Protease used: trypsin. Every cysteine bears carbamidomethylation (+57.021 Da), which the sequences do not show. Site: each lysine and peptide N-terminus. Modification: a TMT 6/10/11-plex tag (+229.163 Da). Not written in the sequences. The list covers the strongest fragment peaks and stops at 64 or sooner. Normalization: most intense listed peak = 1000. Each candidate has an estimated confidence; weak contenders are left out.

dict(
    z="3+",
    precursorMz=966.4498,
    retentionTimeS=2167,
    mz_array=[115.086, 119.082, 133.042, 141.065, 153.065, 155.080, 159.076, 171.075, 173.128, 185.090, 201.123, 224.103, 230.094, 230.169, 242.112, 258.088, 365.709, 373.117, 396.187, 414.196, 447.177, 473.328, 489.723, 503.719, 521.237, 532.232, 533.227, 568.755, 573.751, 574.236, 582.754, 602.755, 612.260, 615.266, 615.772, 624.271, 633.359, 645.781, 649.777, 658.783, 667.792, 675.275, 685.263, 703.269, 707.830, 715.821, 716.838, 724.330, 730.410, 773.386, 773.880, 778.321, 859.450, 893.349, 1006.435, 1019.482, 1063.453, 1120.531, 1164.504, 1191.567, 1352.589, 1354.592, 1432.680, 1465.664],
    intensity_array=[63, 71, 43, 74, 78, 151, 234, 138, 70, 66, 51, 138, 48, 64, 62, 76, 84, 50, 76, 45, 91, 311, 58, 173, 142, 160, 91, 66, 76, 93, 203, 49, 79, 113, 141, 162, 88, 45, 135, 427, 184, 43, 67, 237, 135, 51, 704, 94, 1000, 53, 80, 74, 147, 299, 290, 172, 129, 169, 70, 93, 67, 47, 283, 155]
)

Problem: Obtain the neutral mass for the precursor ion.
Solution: It comes to 2896.328 Da, via (m/z − 1.00728) × 3.

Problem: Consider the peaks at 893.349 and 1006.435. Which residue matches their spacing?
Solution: The step is 113.086; leucine or isoleucine (L/I) has residue mass 113.084 and matches it.

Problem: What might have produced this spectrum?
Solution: CMPCDIGTTSLPGSATCEPCPK
ID confidence: 0.99

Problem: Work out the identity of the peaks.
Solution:
* 133.042 = imm C(cam)
* 141.065 = int(GT-H2O)
* 155.080 = int(PG)
* 159.076 = int(GT)
* 173.128 = int(SL-CO)
* 201.123 = int(SL)
* 224.103 = int(PGS-H2O)
* 230.094 = int(PC-CO)
* 230.169 = intact tag
* 242.112 = int(PGS)
* 258.088 = int(PC)
* 365.709 = y4^2
* 373.117 = int(PCD)
* 414.196 = int(PGSAT)
* 473.328 = y2
* 521.237 = b2
* 633.359 = y3
* 707.830 = y11-H2O^2
* 716.838 = y11^2
* 730.410 = y4
* 773.386 = y12^2
* 778.321 = b4
* 859.450 = y5
* 893.349 = b5
* 1006.435 = b6
* 1019.482 = y6
* 1063.453 = b7
* 1120.531 = y7
* 1164.504 = b8
* 1191.567 = y8
* 1352.589 = b10
* 1432.680 = y11
* 1465.664 = b11

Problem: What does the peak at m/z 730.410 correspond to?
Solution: The signal at m/z 730.410 is annotated y4: the last 4 residues (PCPK), charge 1+.

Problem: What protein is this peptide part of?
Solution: Tyrosine-protein kinase ephrin type A/B receptor-like domain-containing protein (HaLaN_07471, A0A699YP47, Haematococcus lacustris), residues 350 to 371.

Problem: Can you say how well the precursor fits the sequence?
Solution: A theoretical m/z of 966.4507 puts the error at -0.9 ppm.